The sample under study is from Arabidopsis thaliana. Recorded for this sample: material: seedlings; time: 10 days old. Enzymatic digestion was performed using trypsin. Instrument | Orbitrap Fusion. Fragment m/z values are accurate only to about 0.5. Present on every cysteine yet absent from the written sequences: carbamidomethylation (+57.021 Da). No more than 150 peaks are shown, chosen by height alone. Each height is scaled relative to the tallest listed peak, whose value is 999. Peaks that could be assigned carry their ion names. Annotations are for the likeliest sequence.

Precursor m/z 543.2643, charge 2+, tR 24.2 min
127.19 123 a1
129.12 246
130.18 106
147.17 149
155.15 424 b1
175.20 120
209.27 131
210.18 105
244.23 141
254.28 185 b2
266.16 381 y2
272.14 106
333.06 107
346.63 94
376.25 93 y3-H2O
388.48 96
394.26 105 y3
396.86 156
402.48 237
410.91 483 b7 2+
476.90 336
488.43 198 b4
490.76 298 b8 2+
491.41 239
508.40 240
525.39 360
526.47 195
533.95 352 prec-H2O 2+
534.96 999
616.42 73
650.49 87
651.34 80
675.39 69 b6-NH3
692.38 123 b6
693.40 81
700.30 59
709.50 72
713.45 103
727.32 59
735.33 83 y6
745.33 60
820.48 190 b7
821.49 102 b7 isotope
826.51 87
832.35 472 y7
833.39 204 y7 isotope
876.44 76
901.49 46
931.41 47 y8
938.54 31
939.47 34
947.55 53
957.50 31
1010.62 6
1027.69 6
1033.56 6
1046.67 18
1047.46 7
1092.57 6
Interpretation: (+26)-KVPHGFQCS
ID confidence: probable, 90%
Intensity explained: 43%
Protein: At2g45180 (At2g45180, Q42044)
Protein positions: 126-134
Protein's organism: Arabidopsis thaliana
Neutral mass: 1084.514 Da
Stretches of unproven order: G5-F6